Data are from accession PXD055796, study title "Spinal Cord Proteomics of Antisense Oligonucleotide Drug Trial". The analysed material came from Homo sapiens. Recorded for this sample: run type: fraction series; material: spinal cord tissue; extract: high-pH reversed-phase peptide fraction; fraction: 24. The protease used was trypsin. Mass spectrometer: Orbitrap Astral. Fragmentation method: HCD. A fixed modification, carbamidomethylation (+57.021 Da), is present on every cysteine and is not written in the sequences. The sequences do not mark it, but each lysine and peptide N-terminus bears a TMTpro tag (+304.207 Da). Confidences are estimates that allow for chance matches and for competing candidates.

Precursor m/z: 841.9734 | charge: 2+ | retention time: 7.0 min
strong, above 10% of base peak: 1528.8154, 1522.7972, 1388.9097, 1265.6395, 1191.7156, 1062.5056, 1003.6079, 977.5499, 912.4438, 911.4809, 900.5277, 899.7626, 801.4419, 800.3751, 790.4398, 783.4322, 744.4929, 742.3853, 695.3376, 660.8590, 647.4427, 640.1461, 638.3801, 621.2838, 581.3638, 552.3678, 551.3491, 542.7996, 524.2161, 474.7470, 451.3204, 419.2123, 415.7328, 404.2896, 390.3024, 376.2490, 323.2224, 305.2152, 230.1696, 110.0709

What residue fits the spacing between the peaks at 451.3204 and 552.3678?
The interval measures 101.0474 and matches threonine (T), residue mass 101.0477.

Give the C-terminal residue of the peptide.
The residue is lysine (K).

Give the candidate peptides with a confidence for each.
IYGYVCATK
Match confidence: very high

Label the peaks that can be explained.
intact tag (305.2152); a1 (390.3024); y1 (451.3204); y7-H2O²⁺ (542.7996); y2 (552.3678); b2 (581.3638); b3 (638.3801); y4 (783.4322); b4 (801.4419); b5 (900.5277); y8 (1265.6395)

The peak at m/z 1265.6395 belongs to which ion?
The annotation at m/z 1265.6395 is y8, which stands for the last 8 residues (YGYVCATK), charge 1+.